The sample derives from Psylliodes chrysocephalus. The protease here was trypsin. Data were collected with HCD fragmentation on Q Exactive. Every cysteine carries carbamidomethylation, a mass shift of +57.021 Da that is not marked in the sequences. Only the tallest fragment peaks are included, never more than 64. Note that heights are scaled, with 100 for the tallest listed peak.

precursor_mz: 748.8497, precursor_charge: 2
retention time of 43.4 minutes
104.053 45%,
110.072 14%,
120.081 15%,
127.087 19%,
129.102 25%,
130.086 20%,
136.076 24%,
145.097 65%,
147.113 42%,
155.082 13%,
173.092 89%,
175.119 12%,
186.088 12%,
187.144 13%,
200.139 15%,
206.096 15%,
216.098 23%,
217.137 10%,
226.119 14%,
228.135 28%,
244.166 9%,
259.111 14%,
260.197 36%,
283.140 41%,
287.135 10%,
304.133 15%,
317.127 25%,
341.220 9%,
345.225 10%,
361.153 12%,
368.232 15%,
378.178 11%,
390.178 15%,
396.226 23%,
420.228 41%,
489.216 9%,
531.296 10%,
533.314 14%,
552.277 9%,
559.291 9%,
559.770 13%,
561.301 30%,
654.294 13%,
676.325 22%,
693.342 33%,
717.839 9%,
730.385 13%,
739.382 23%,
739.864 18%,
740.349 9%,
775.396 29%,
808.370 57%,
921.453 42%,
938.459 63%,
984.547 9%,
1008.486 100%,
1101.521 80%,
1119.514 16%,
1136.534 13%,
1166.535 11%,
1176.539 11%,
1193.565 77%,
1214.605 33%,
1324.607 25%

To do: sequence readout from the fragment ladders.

The neutral mass is 1495.685 Da for the 2+ precursor at m/z 748.8497.

With water plus a proton (19.018) as the starting point, the y ladder from the C-terminus reads:
y1 147.113: +128.095 = K
y2 260.197: +113.084 = L/I
y3 420.228: +160.031 = C(+57.02)
y4 533.314: +113.086 = L/I
y5 693.342: +160.028 = C(+57.02)
y6 808.370: +115.028 = D
y7 921.453: +113.083 = L/I
y8 1008.486: +87.033 = S
y9 1136.534: +128.048 = Q
y10 1193.565: +57.031 = G
y11 1324.607: +131.042 = M
Last y -> MH+ (whole peptide): 172.09 = a gap (could be A + T, in either order)

The b series goes from the N-terminus, and its starting value is a proton (1.007):
b2 173.092: +172.085 = a gap (could be A + T, in either order)
b3 304.133: +131.041 = M
b4 361.153: +57.020 = G
b5 489.216: +128.063 = Q

These steps get as far as [172.085 Da]MGQSLDCLCLK, leaving the gaps open. I and L are not distinguished.

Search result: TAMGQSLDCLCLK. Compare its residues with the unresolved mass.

The gap of 172.085 is TA, calculated 172.085.
The whole peptide comes to 1495.683 Da, against 1495.685 measured.

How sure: confident, 99%
Peak annotations: 1008.49 = y8, 173.09 = b2, 1193.57 = y10, 145.10 = a2, 808.37 = y6, 104.05 = imm M, 921.45 = y7, 147.11 = y1, 420.23 = y3, 260.20 = y2, 693.34 = y5, 129.10 = y1-H2O, 1324.61 = y11, 317.13 = MGQ internal, 216.10 = QS internal, 130.09 = y1-NH3, 1119.51 = y9-NH3, 304.13 = b3, 533.31 = y4, 559.77 = y9-H2O²⁺, 155.08 = b2-H2O, 1136.53 = y9, 654.29 = y11-NH3²⁺, 186.09 = GQ internal, 361.15 = b4, 1176.54 = y10-NH3, 489.22 = b5
Probably co-isolated: GPQLYYVDSEGLR, 2+, precursor 748.87. Ions: 175.12 = y1, 283.14 = b3, 345.23 = y3, 396.23 = b4, 559.29 = b5, 561.30 = y5, 676.33 = y6, 775.40 = y7, 938.46 = y8, 1101.52 = y9, 1214.61 = y10